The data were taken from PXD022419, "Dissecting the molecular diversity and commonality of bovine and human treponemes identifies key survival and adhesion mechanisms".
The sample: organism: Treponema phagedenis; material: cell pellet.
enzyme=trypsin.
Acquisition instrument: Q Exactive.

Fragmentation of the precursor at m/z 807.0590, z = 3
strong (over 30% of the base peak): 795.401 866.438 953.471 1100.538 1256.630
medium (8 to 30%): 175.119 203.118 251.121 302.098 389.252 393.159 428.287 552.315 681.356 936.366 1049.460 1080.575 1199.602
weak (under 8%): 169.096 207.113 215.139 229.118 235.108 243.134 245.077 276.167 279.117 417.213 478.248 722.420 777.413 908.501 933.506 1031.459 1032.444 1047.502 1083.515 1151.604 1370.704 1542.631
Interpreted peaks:
175.119 y1+
207.113 FS-CO internal
215.139 LT internal
229.118 DL internal
235.108 FS internal
243.134 IE internal
245.077 ED internal
251.121 a2+
276.167 y2+
279.117 b2+
302.098 GED internal
389.252 y3+
393.159 b3+
552.315 y4+
681.356 y5+
795.401 y6+
866.438 y7+
953.471 y8+
1031.459 b9-H2O+
1032.444 b9-NH3+
1049.460 b9+
1083.515 y9-NH3+
1100.538 y9+
1199.602 y10+
1256.630 y11+
Possible peptides:
1) FMNIEGEDLIGVFSANEYLTR at M+1 90%
Mods: none
Elemental formula: C108H164N26O35S
Intensity explained: 82%
Residues the ladder does not order: F1-M2, I4-L9